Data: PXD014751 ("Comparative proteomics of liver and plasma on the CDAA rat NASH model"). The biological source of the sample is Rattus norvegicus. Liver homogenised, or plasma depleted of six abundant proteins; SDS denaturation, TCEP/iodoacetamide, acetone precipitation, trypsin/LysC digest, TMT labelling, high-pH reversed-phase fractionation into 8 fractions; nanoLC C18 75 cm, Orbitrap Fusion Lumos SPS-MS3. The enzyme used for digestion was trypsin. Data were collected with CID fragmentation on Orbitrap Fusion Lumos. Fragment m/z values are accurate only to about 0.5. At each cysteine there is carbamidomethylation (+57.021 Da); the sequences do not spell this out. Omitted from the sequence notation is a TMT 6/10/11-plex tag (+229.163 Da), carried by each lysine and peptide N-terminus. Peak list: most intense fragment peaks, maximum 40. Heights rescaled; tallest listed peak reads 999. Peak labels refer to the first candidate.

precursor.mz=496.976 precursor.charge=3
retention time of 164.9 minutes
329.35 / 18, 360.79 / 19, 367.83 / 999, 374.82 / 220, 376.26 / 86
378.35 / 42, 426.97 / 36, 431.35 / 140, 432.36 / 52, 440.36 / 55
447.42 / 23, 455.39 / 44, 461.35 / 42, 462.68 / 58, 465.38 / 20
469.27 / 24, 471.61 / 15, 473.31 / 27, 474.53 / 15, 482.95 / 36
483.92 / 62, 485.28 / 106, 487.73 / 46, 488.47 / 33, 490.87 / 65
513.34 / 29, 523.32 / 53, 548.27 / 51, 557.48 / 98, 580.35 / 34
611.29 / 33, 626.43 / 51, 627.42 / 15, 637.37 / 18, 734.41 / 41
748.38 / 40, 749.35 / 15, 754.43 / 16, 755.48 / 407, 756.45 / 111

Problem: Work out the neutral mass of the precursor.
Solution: Multiplying (m/z − 1.00728) by 3 gives a neutral mass of 1487.906 Da.

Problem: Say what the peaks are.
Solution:
367.83 → y5^2
755.48 → b5
756.45 → b5 13C
485.28 → a3
557.48 → b9^2
376.26 → y1
483.92 → b8^2
523.32 → y2
626.43 → b4
455.39 → b7^2
378.35 → b5^2
734.41 → y5
580.35 → y3
513.34 → b3
637.37 → y4
627.42 → b4 13C

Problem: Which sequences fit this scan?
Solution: VAIIEPGGFK
How sure: 99%